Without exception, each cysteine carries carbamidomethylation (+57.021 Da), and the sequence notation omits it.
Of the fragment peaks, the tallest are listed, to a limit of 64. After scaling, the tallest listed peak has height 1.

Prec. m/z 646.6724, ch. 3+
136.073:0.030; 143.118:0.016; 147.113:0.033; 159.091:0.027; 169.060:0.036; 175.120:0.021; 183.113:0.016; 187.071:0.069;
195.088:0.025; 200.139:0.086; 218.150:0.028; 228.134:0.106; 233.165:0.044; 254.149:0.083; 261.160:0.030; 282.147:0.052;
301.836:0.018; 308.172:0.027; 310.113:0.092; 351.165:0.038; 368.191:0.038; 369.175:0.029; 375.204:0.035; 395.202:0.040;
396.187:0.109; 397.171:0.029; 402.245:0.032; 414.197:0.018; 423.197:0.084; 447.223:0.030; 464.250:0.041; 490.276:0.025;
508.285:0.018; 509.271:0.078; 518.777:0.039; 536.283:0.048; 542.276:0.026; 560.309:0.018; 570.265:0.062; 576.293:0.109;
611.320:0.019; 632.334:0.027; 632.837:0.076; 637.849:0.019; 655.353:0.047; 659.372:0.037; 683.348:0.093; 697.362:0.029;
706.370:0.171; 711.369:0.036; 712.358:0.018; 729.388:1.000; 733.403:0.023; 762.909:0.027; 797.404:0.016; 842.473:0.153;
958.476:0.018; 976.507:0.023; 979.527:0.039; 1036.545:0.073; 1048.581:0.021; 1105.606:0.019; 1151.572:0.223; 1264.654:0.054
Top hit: EGINIFLDGHIPTENLR
Certainty: confident
Chemical formula: C86H136N24O27; Theoretical neutral mass: 1937.0007 Da; Explained intensity: 76%; Cleavages seen: 12 of 16; Organism: Sordaria macrospora; Residues whose order the peaks leave open: E1-G2, I3-N4, T13-E14, N15-L16
Assignments: b_2-18 169.060, y_1 175.120, b_2 187.071, internal GH 195.088, internal IN-28 200.139, internal IN 228.134, internal IF-28 233.165, internal IF 261.160, b_3-18 282.147, internal GHI 308.172, internal DGH 310.113, internal NIF 375.204, b_4-18 396.187, b_4-17 397.171, y_3 402.245, b_4 414.197, internal LDGH 423.197, y_8(2+) 490.276, b_5-18 509.271, y_9(2+) 518.777, y_10(2+) 576.293, y_5 632.334, y_11(2+) 632.837, y_12-18(2+) 697.362, y_12(2+) 706.370, y_6-18 711.369, y_6-17 712.358, y_6 729.388, y_13(2+) 762.909, y_7 842.473, y_8 979.527, y_9 1036.545, y_10 1151.572, y_11 1264.654

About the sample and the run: The specimen is from Sordaria macrospora. Experimental condition: strain: R19027 (wild type); genotype: wild type; genome: PRJNA391581; material: mycelium; time: 7 days; medium: BMM liquid medium; method: trypsin digestion, pH 8. Proteolytic enzyme: trypsin.